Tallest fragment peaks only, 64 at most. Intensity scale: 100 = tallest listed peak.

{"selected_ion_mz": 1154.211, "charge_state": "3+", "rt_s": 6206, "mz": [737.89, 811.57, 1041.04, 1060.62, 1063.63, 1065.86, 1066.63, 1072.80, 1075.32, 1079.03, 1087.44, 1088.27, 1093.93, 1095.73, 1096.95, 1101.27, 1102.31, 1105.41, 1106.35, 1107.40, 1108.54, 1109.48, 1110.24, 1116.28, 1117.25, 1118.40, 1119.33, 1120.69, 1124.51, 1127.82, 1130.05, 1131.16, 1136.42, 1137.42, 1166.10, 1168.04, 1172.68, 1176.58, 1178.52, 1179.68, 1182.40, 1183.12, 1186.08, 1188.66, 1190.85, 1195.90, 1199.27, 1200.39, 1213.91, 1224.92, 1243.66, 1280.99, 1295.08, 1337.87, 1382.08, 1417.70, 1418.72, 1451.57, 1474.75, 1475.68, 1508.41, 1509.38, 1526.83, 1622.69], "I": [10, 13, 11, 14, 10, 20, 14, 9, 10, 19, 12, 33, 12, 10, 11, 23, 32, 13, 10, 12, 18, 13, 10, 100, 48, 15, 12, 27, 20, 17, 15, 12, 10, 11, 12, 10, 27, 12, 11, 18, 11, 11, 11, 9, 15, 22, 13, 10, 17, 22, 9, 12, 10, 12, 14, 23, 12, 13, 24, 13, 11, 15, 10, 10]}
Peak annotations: 1060.62 y9 | 1417.70 y12 | 1474.75 y13 | 1075.32 y19^2+ | 1280.99 y22^2+ | 1337.87 y23^2+ | 1451.57 y25^2+ | 1116.28 y29^3+ | 1526.83 b27^2+ | 1072.80 y28^3+ or b28^3+ | 1418.72 y12 iso1 | 1475.68 y13 iso1
Best match: NMAKDVQNTFYDIVAEFGPMEHTQAVDYVK
Conf.: 0.90
Modifications: none | Calculated monoisotopic mass: 3459.6115 Da | Cleavages seen: 9 of 29 | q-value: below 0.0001 | Organism: Mus musculus | Order not fixed by the main ion series: M2-D5, V6-Q7, T9-Y11, D12-F17, P19-E21, H22-D27, Y28-K30

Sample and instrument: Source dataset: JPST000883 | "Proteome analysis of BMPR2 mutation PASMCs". In terms of species, the sample is from Mus musculus. Experimental condition: material: pulmonary artery smooth muscle cells; genotype: BMPR2 mutant, PERK conditional knockout; treatment: hypoxia. Digestion enzyme: trypsin. Instrument used: Orbitrap Fusion ETD. MS2 resolution: low (0.5 m/z tolerance).